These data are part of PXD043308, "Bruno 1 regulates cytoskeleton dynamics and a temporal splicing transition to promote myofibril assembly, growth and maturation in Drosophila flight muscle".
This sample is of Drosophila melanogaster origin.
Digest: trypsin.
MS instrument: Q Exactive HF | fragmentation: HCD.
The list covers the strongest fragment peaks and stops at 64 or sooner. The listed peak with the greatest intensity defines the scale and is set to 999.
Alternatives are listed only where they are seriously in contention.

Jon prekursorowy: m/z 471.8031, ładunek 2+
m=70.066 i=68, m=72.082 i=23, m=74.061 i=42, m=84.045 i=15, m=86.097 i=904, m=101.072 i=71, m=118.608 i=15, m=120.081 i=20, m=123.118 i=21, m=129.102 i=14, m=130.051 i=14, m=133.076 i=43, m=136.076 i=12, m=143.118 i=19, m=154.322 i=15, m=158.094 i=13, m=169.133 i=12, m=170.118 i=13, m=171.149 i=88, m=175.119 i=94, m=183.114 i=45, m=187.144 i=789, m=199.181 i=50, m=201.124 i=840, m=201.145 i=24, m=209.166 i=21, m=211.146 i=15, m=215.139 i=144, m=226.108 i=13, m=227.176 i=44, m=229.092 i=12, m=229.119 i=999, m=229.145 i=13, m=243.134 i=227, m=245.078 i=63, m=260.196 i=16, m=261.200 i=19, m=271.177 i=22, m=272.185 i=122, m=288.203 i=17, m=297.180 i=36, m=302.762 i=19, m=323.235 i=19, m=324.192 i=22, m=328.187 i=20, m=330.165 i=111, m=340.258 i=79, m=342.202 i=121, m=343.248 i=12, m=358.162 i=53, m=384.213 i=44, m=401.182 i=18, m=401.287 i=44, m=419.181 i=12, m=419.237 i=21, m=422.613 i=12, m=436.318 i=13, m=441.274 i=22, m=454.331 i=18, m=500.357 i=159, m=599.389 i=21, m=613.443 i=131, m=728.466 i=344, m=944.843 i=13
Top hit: TLDIVILR, probability 0.99
Mods: none
Formula: C43H79N11O12
Precursor error: +0.7 ppm
Species: Drosophila melanogaster
Marked peaks:
imm V: 72.08
a1: 74.06
imm L/I: 86.10
y1-NH3: 158.09
y1: 175.12
a2: 187.14
int. IL-CO: 199.18
int. LD-CO: 201.12
b2: 215.14
int. IL: 227.18
int. LD: 229.12
y2-NH3: 271.18
y2: 288.20
int. DIV: 328.19
b3: 330.17
int. LDI: 342.20
y3: 401.29
int. LDIV: 441.27
y4: 500.36
y5: 613.44
y6: 728.47